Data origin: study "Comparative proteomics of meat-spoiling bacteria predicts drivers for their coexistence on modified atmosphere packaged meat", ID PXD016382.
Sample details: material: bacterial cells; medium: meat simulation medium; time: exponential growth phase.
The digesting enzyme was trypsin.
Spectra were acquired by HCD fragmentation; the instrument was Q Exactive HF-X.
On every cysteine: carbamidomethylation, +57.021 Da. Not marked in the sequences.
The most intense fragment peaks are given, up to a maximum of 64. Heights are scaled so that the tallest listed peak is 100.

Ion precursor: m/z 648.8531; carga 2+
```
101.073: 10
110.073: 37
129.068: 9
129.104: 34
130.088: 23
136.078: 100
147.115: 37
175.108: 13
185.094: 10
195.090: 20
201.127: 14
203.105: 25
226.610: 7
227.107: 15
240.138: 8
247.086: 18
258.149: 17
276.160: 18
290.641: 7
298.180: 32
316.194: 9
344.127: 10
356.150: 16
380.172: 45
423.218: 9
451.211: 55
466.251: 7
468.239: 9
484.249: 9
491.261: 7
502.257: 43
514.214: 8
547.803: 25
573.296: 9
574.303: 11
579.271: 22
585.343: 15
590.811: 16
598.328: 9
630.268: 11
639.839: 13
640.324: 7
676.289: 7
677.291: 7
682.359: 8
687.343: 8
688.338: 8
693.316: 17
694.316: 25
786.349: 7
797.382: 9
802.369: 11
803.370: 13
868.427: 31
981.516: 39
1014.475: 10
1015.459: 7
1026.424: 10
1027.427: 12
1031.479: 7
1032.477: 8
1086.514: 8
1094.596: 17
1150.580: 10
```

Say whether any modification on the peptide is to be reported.
No modifications to list.

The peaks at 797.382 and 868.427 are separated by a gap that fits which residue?
The gap equals 71.045 and corresponds to alanine (A), which has a residue mass of 71.037.

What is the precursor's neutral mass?
M = (m/z − 1.00728) × 2 = 1295.692 Da.

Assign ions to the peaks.
  147.115 y1
  682.359 y5
  797.382 y6
  868.427 y7
  981.516 y8
  491.261 y8^2
  1094.596 y9
  547.803 y9^2
  598.328 y10^2
  203.105 b2
  316.194 b3
  1150.580 b10
  129.104 y1-H2O
  130.088 y1-NH3
  185.094 b2-H2O
  298.180 b3-H2O
  175.108 a2
  639.839 parent-H2O^2
  136.078 immonium Y

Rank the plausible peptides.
{"TTILADRESYK": "99%"}

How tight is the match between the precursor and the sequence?
The calculated m/z is 648.8433, so the error is +15.0 ppm.

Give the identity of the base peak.
The peak at m/z 136.078 is the ion immonium Y, which here means the immonium ion of tyrosine.